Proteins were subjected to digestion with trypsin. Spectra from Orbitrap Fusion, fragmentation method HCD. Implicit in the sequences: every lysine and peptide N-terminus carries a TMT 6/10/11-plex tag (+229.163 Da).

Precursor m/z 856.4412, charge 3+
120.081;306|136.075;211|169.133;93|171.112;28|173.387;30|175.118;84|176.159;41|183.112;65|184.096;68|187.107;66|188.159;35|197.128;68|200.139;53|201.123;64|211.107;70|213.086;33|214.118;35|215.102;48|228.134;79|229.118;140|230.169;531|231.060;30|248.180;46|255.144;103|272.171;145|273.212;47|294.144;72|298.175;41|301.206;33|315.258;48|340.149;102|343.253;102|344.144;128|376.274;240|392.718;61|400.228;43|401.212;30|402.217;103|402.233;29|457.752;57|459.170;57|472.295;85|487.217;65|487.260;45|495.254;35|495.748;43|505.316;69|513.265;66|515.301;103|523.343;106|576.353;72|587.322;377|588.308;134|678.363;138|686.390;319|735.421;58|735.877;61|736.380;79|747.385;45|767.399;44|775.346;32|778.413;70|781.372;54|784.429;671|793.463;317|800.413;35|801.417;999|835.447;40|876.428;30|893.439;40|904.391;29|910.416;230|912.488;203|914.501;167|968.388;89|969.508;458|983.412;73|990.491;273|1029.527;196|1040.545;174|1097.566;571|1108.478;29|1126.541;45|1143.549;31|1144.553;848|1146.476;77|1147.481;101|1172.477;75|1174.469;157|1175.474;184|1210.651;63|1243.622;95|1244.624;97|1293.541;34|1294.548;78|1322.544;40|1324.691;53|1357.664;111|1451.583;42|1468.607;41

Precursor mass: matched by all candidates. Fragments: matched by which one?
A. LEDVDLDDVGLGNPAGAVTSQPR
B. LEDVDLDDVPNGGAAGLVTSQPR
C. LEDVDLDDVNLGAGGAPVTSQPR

C fits best.

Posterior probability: 99%
Identified fragments:
PV-CO internal: 169.133
LG internal: 171.112
y_1: 175.118
VT-H2O internal: 183.112
DV-CO internal: 187.107
PV internal: 197.128
NL-CO internal: 200.139
VT internal: 201.123
VN internal: 214.118
DV internal: 215.102
NL internal: 228.134
DL internal: 229.118
cleaved tag: 230.169
DD internal: 231.060
y_2-NH3: 255.144
y_2: 272.171
PVT internal: 298.175
a_1: 315.258
b_1: 343.253
EDV internal: 344.144
y_7 2+: 392.718
y_3: 400.228
EDVD internal: 459.170
b_2: 472.295
y_4: 487.260
PVTSQ internal: 513.265
b_3: 587.322
y_5: 588.308
b_4: 686.390
y_7-NH3: 767.399
y_7: 784.429
b_5: 801.417
y_9: 912.488
b_6: 914.501
y_10: 969.508
b_7: 1029.527
y_11: 1040.545
y_12: 1097.566
b_8-H2O: 1126.541
b_8: 1144.553
y_13: 1210.651
b_9: 1243.622
b_9 iso1: 1244.624
y_14: 1324.691
b_10: 1357.664